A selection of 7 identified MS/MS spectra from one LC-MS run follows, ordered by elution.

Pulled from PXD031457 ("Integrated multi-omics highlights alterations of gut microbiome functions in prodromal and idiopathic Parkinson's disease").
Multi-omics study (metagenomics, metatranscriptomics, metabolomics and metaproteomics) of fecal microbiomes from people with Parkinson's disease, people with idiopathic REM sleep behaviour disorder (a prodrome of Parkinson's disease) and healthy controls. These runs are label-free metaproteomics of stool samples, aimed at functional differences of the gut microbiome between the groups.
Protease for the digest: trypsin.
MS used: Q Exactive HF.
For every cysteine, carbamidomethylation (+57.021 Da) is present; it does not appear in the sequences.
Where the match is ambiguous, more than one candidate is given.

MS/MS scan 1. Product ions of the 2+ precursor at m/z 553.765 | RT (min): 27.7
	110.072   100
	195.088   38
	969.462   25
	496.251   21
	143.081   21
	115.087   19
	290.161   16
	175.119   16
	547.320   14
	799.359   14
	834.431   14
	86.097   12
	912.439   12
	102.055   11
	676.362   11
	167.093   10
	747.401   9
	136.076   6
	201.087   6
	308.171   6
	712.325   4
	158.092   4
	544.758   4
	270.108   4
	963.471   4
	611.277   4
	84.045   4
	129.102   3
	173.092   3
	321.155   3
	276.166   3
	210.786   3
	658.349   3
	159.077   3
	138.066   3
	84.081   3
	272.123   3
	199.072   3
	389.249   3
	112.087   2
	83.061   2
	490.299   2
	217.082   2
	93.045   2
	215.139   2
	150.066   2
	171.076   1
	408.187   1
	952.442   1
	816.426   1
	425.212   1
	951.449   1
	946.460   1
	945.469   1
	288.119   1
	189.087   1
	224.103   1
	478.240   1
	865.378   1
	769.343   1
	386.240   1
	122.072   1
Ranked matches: {"HGLSTDASYR": "confident, 99%"}
Elemental formula: C46H71N15O17 | Backbone bonds with an ion: 9 of 9 | Stretches of unproven order: none
Fragment assignments: {"110.072": "imm H", "195.088": "b(2)", "969.462": "y(9)", "496.251": "b(5)", "290.161": "b(3)-H2O", "175.119": "y(1)", "799.359": "y(7)", "86.097": "imm L/I", "912.439": "y(8)", "167.093": "a(2)", "136.076": "imm Y", "308.171": "b(3)", "712.325": "y(6)", "158.092": "y(1)-NH3", "544.758": "prec-H2O++", "270.108": "internal TDA-H2O", "611.277": "b(6)", "321.155": "y(2)-NH3", "159.077": "internal AS", "199.072": "internal TD-H2O", "112.087": "imm R-NH3", "217.082": "internal TD", "171.076": "internal ST-H2O", "408.187": "y(3)-NH3", "952.442": "y(9)-NH3", "425.212": "y(3)", "951.449": "y(9)-H2O", "288.119": "internal TDA", "189.087": "internal ST", "478.240": "b(5)-H2O", "769.343": "b(8)"}

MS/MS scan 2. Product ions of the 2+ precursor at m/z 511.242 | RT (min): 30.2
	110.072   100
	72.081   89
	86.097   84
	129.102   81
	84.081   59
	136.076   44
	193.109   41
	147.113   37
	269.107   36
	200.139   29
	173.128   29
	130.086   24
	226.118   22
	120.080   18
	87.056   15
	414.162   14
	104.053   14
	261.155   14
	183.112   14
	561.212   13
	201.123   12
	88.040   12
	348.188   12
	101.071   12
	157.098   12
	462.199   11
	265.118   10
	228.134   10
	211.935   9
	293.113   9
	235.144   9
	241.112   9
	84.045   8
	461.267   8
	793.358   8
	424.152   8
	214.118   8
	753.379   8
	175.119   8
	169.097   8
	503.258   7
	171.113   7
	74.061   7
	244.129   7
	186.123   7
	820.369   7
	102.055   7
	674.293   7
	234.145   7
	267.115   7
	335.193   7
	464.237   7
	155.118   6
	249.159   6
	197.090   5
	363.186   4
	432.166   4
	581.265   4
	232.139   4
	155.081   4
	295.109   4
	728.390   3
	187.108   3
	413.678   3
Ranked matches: {"HMYELSNK": "confident, 99%"}
Elemental formula: C44H68N12O14S | Backbone bonds with an ion: 6 of 7 | Stretches of unproven order: H1-M2
Fragment assignments: {"110.072": "imm H", "86.097": "imm L/I", "129.102": "y(1)-H2O", "84.081": "imm K-NH3", "136.076": "imm Y", "147.113": "y(1)", "269.107": "b(2)", "130.086": "y(1)-NH3", "87.056": "imm N", "414.162": "b(3)-H2O", "104.053": "imm M", "261.155": "y(2)", "561.212": "b(4)", "348.188": "y(3)", "241.112": "a(2)", "84.045": "imm E-H2O", "461.267": "y(4)", "424.152": "internal MYE", "753.379": "y(6)", "244.129": "y(2)-NH3", "102.055": "imm E", "674.293": "b(5)", "432.166": "b(3)"}

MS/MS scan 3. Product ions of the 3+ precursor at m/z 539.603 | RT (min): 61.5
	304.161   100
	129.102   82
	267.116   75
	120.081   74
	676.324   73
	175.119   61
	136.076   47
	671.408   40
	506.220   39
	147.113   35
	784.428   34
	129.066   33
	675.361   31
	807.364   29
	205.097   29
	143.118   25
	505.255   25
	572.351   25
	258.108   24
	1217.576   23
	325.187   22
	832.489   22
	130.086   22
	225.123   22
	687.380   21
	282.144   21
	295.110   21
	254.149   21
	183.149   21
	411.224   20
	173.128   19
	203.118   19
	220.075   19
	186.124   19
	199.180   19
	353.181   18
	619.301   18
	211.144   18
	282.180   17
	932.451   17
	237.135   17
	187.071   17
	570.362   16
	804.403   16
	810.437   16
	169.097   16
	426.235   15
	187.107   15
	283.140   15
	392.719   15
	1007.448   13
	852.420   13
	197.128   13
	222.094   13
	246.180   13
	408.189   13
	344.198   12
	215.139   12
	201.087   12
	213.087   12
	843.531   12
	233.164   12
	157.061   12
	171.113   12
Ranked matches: {"VDGKPLAEMGLSDER": "confident, 99%"}
Elemental formula: C67H113N19O25S | Backbone bonds with an ion: 8 of 14 | Stretches of unproven order: V1-K4, P5-L6, A7-E8, S12-D13
Fragment assignments: {"304.161": "y(2)", "676.324": "y(6)", "175.119": "y(1)", "506.220": "y(4)", "807.364": "y(7)", "1217.576": "y(11)", "411.224": "internal PLAE", "619.301": "y(5)", "282.180": "internal PLA", "810.437": "b(8)", "187.107": "a(2)", "1007.448": "y(9)"}

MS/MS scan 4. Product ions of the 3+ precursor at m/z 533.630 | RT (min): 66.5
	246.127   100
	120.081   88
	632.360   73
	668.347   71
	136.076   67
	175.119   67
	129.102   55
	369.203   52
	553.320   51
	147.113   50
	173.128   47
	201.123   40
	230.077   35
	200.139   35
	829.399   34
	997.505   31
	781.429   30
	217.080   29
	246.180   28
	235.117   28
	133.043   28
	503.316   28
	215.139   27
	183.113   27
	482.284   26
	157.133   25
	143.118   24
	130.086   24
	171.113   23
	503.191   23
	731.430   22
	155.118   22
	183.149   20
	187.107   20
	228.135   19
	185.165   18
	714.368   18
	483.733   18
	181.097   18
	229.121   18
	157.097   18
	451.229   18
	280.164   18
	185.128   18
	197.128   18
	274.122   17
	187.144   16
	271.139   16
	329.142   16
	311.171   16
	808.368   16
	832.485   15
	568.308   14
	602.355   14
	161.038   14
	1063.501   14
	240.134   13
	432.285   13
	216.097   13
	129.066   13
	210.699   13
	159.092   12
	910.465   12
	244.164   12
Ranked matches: {"VGNPTVAGATVEASVVK": "confident, 99%"}
Elemental formula: C69H119N19O24 | Backbone bonds with an ion: 11 of 16 | Stretches of unproven order: V1-G2, P4-V6, A7-A9
Fragment assignments: {"632.360": "y(6)", "129.102": "a(2)", "147.113": "y(1)", "173.128": "y(3)++", "246.180": "y(2)", "503.316": "y(5)", "130.086": "y(1)-NH3", "731.430": "y(7)", "228.135": "internal VAG", "157.097": "b(2)", "451.229": "b(5)-H2O", "271.139": "b(3)", "832.485": "y(8)", "568.308": "b(6)", "432.285": "y(4)"}

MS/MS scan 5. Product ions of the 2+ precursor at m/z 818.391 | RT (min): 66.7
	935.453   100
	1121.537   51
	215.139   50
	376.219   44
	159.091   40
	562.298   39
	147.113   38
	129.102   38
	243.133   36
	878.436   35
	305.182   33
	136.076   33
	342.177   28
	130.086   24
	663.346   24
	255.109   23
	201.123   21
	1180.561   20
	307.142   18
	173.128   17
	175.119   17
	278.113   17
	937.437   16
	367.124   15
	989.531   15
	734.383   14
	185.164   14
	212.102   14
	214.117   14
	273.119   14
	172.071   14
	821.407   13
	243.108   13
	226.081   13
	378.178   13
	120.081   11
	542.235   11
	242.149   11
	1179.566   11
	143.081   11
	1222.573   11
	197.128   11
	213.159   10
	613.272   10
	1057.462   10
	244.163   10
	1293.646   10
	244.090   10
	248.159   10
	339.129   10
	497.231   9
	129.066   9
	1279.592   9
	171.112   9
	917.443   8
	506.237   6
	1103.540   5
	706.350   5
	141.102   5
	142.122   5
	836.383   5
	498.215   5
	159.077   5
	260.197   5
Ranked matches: {"LENGTWGGSATWAGTK": "confident, 99%"}
Elemental formula: C72H106N20O24 | Backbone bonds with an ion: 14 of 15 | Stretches of unproven order: L1-E2
Fragment assignments: {"935.453": "y(10)", "1121.537": "y(11)", "215.139": "a(2)", "376.219": "y(4)", "159.091": "imm W", "562.298": "y(5)", "147.113": "y(1)", "129.102": "y(1)-H2O", "243.133": "b(2)", "878.436": "y(9)", "305.182": "y(3)", "130.086": "y(1)-NH3", "663.346": "y(6)", "255.109": "internal NGT-H2O", "734.383": "y(7)", "273.119": "internal NGT", "172.071": "internal NG", "821.407": "y(8)", "226.081": "internal EN-H2O", "1222.573": "y(12)", "1057.462": "b(11)-NH3", "244.090": "internal EN", "248.159": "y(2)", "497.231": "b(5)-H2O", "129.066": "internal AG", "1279.592": "y(13)", "917.443": "y(10)-H2O", "498.215": "b(5)-NH3", "159.077": "internal GT"}
Another precursor seems to contribute: VNQIGSVTESIQACK (2+, m/z 817.41): b(2) 214.117, y(2) 307.142, b(3) 342.177, y(3) 378.178, y(4) 506.237, y(6) 706.350, y(11) 1179.566

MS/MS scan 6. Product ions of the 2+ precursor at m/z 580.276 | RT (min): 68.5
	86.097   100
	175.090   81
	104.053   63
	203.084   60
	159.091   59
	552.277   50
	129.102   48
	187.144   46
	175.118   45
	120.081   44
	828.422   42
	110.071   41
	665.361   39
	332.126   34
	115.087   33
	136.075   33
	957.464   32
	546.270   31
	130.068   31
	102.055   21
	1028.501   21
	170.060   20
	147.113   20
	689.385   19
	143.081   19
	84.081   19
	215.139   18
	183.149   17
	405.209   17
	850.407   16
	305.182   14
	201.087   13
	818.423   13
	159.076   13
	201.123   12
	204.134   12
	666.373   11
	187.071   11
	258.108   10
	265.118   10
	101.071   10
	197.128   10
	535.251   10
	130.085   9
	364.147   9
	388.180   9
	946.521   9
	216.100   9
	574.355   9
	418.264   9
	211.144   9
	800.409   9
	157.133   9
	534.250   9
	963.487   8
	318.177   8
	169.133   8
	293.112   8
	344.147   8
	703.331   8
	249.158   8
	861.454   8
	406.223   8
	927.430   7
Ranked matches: {"MAEYIFTER": "confident, 99%"}
Elemental formula: C52H78N12O16S | Backbone bonds with an ion: 7 of 8 | Stretches of unproven order: T7-E8
Fragment assignments: {"86.097": "imm L/I", "175.090": "a(2)", "104.053": "imm M", "203.084": "b(2)", "552.277": "y(4)", "175.118": "y(1)", "120.081": "imm F", "828.422": "y(6)", "665.361": "y(5)", "332.126": "b(3)", "136.075": "imm Y", "957.464": "y(7)", "102.055": "imm E", "1028.501": "y(8)", "405.209": "y(3)", "201.087": "internal AE", "265.118": "internal EY-CO", "535.251": "y(4)-NH3", "364.147": "internal AEY", "388.180": "y(3)-NH3", "293.112": "internal EY"}

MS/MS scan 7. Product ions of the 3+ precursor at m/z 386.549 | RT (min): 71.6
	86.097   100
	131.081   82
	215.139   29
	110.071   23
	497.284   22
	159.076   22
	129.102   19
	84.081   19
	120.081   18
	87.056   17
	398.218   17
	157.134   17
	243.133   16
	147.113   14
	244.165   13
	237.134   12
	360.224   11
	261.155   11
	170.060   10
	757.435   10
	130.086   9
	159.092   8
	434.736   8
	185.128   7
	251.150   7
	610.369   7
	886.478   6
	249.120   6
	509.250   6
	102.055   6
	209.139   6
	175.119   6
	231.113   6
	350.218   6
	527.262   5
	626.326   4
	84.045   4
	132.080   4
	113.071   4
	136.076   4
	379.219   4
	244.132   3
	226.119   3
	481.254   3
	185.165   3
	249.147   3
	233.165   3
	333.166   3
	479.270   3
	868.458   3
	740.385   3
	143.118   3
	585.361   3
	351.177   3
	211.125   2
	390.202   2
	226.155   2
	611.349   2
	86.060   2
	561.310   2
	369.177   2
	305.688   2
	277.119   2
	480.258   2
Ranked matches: {"SALEFLHVNK": "confident, 99%"}
Elemental formula: C53H84N14O15 | Backbone bonds with an ion: 8 of 9 | Stretches of unproven order: S1-A2
Fragment assignments: {"86.097": "imm L/I", "131.081": "y(2)++", "215.139": "internal LE-CO", "110.071": "imm H", "497.284": "y(4)", "159.076": "b(2)", "129.102": "y(1)-H2O", "84.081": "imm K-NH3", "120.081": "imm F", "87.056": "imm N", "398.218": "internal FLH", "157.134": "internal AL-CO", "243.133": "internal LE", "147.113": "y(1)", "244.165": "a(3)", "237.134": "internal HV", "360.224": "y(3)", "261.155": "y(2)", "757.435": "y(6)", "130.086": "y(1)-NH3", "434.736": "y(7)-H2O++", "185.128": "internal AL", "251.150": "internal LH", "610.369": "y(5)", "886.478": "y(7)", "102.055": "imm E", "209.139": "internal HV-CO", "350.218": "internal LHV", "527.262": "internal EFLH", "84.045": "imm E-H2O", "379.219": "y(6)++", "244.132": "y(2)-NH3", "249.147": "y(4)++", "479.270": "y(4)-H2O", "351.177": "internal HVN", "390.202": "internal LEF", "305.688": "y(5)++", "277.119": "internal EF", "480.258": "y(4)-NH3"}